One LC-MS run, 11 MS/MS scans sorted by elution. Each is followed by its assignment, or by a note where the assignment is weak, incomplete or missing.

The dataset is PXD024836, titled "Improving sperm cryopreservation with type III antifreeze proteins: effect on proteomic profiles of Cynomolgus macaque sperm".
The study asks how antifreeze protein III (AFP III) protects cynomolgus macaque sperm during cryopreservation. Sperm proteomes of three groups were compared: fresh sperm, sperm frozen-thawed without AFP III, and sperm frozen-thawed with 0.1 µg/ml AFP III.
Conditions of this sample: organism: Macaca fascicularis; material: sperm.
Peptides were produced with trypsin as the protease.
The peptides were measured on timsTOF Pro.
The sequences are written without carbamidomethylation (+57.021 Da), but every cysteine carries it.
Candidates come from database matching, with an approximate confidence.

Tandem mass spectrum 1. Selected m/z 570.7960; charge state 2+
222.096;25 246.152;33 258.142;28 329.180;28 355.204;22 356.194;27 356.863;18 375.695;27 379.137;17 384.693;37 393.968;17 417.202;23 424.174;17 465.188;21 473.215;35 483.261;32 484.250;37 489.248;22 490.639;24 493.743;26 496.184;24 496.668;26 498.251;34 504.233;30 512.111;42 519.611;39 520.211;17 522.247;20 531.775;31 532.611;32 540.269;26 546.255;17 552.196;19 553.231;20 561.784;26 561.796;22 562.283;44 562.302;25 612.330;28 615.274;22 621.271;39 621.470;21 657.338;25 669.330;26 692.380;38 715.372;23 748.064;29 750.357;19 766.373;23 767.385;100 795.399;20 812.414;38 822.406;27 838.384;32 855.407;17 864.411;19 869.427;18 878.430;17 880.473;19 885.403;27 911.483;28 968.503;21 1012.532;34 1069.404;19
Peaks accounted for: y3 = 355.204; y4 = 483.261; y7 = 812.414; y8 = 911.483; y9 = 1012.532; b3 = 329.180; y9-NH3++ = 498.251; p-H2O++ = 561.796; p-NH3++ = 562.283; p-H2O++ isotope = 562.302
Plausible peptides:
- QTVESIQHAK | 50%
- none of these | 50%

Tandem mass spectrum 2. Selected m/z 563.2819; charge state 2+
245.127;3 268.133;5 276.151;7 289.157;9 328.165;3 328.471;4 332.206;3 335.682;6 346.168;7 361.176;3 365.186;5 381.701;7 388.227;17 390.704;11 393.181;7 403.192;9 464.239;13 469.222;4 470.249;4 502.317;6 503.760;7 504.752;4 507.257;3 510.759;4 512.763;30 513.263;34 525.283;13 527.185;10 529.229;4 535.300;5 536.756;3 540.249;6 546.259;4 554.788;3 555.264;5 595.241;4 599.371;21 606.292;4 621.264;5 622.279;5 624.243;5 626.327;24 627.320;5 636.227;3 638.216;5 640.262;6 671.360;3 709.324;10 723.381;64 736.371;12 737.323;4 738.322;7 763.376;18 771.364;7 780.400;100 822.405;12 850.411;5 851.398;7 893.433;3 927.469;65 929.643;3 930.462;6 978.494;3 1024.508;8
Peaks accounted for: y2 = 289.157; y3 = 388.227; y4 = 525.283; y5 = 626.327; y6 = 723.381; y7 = 780.400; y7++ = 390.704; y8 = 927.469; y8++ = 464.239; y9++ = 512.763; b3 = 346.168; b4 = 403.192; y7-NH3 = 763.376; y7-H2O++ = 381.701; y9-H2O++ = 503.760; b3-H2O = 328.165; int PF = 245.127; int GPTH = 393.181; y9++ isotope = 513.263
Plausible peptides:
- TPFGPTHVNR | 90%
Formula: C50H76N16O14
Explained intensity: 64%

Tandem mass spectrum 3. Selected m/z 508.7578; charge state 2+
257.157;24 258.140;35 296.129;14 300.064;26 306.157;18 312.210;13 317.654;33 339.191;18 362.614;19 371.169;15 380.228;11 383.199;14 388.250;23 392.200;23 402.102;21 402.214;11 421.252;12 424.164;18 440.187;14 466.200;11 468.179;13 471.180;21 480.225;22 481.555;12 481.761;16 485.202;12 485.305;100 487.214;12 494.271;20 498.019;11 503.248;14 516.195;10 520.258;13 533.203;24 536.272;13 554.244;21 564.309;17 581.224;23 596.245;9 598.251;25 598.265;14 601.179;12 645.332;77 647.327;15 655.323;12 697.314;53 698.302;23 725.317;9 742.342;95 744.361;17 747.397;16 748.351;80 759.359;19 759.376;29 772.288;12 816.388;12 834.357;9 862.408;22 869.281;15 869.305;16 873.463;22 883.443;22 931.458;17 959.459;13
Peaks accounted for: y3 = 388.250; y4 = 485.305; y5 = 645.332; y6 = 759.376; b3 = 258.140; b7 = 742.342; y2-H2O = 257.157; b7-NH3 = 725.317; int CPI = 371.169
Plausible peptides:
- SGINCPIQK | 85%
- none of these | 15%
Formula: C42H73N13O14S
Explained intensity: 29%

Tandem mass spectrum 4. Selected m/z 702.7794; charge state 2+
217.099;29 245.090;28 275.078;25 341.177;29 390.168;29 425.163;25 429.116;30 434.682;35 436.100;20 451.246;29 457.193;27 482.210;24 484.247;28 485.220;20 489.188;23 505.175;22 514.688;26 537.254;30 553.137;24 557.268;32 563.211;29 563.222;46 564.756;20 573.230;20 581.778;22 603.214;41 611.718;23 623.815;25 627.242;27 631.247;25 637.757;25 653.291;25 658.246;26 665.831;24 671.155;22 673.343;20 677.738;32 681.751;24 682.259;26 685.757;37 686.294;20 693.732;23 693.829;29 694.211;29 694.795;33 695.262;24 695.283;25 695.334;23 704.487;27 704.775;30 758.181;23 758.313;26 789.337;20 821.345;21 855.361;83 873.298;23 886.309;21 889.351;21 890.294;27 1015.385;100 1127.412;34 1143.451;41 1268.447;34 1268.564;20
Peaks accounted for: y7 = 855.361; y8 = 1015.385; y9 = 1143.451; y9-H2O++ = 563.222; b2-NH3 = 245.090
Plausible peptides:
- FNQCGTCNEFK | 70%
- none of these | 30%

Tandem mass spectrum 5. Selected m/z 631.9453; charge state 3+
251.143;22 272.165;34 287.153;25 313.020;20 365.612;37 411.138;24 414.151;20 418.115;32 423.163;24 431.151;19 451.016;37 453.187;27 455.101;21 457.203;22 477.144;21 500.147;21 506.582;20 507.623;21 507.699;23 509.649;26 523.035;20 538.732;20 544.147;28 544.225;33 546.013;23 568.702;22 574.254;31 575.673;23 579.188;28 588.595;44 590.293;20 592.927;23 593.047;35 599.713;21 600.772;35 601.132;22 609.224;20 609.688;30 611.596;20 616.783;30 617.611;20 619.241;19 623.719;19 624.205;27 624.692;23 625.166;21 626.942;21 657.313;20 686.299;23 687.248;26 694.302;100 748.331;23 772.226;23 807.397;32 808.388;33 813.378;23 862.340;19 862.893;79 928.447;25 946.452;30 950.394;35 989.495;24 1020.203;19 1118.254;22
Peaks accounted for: no ion series assigned
Plausible peptides: unidentified

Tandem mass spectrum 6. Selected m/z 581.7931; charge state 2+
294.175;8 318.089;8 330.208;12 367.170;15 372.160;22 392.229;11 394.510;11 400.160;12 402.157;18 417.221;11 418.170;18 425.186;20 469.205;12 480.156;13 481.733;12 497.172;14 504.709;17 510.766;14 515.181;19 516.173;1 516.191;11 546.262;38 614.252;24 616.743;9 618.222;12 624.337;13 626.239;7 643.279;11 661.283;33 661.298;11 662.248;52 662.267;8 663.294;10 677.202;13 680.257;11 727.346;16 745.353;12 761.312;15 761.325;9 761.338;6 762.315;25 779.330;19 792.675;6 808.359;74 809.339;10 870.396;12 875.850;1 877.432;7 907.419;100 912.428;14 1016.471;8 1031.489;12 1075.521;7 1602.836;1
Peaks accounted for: no ion series assigned
Plausible peptides: no peptide assigned

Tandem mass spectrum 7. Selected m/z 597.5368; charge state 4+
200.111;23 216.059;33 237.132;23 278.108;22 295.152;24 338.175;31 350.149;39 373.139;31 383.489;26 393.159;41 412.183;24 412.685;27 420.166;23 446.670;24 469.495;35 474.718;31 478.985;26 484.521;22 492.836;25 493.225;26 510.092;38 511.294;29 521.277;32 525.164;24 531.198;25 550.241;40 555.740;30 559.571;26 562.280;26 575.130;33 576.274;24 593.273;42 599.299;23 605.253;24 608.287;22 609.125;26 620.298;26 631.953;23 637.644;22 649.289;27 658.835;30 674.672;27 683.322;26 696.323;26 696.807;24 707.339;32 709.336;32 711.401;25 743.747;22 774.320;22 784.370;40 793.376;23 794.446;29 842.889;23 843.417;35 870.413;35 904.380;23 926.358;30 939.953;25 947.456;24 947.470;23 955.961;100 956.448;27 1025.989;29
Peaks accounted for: no ion series assigned
Plausible peptides: unknown

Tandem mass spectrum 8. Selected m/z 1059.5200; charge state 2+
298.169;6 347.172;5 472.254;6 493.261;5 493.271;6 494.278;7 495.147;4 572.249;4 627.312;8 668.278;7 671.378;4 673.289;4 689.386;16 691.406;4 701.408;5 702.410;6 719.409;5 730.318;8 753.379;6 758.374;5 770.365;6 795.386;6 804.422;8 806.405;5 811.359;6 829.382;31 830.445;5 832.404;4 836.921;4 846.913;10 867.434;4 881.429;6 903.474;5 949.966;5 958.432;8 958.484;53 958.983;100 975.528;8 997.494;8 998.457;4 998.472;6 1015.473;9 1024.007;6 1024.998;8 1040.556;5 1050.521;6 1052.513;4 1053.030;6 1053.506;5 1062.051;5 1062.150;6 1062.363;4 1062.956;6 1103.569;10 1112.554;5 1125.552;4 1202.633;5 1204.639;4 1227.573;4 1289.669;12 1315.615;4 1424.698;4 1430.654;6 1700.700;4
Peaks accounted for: no ion series assigned
Plausible peptides: unidentified

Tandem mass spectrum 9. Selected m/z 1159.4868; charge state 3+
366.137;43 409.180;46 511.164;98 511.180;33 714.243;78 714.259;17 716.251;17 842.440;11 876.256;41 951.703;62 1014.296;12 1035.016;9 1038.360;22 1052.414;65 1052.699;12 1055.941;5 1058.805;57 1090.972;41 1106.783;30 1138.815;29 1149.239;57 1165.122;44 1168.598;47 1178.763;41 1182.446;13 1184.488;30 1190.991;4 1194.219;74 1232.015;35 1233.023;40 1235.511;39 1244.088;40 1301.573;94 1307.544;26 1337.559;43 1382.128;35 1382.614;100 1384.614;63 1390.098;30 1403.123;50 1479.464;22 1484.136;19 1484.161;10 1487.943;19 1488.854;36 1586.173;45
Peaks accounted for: no ion series assigned
Plausible peptides: no confident match

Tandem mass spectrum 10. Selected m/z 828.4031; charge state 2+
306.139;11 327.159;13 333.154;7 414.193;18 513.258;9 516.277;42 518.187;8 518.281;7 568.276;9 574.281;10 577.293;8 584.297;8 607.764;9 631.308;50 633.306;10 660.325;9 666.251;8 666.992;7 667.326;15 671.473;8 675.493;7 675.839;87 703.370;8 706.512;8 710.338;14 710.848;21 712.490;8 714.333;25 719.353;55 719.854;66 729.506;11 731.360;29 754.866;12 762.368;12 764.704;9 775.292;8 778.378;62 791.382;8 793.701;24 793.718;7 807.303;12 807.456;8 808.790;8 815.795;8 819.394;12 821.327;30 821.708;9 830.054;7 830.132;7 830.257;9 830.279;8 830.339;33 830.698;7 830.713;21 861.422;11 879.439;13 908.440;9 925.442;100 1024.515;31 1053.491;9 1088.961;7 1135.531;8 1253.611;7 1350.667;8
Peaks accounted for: y5 = 631.308; y6 = 778.378; y7 = 925.442; y8 = 1024.515; y11++ = 710.338; b6 = 731.360; b8++ = 513.258; y7-NH3 = 908.440; p-H2O++ = 819.394
Plausible peptides:
- HVYTMVFFISFQH | 25%
- none of these | 75%

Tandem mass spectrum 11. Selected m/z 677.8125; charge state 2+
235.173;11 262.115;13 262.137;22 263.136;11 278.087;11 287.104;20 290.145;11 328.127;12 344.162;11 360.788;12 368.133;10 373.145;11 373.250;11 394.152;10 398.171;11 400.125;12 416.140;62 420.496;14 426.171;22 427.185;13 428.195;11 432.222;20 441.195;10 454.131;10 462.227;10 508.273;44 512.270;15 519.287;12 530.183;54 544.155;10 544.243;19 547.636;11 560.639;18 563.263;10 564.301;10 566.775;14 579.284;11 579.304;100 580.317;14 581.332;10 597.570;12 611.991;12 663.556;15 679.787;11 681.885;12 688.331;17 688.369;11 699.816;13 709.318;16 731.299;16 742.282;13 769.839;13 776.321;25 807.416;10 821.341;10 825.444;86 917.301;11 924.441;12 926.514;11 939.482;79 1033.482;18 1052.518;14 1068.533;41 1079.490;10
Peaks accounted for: no ion series assigned
Plausible peptides: unknown